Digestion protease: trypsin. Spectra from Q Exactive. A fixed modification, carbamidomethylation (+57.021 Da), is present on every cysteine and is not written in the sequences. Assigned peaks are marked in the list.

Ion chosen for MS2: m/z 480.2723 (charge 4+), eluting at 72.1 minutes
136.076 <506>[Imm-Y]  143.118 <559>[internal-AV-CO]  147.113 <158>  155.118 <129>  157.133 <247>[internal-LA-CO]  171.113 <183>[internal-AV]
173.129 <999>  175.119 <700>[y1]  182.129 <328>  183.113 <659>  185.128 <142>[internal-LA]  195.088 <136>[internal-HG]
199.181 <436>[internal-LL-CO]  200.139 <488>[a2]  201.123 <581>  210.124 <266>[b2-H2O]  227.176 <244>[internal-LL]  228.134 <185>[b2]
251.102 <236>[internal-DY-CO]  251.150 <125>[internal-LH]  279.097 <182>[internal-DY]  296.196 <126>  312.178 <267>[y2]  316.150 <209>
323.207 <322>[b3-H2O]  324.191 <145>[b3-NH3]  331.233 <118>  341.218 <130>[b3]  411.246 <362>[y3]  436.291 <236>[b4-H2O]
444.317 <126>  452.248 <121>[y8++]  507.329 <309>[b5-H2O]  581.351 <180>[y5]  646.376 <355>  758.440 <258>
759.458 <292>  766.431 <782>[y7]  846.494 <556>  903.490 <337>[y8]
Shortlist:
* QVLLAVDYLHGQGIVHR [high, 99%]
Chemical formula: C87H140N26O23; Mass error: +0.8 ppm; Share of listed intensity explained: 62%; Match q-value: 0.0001; Precursor neutral mass: 1917.060 Da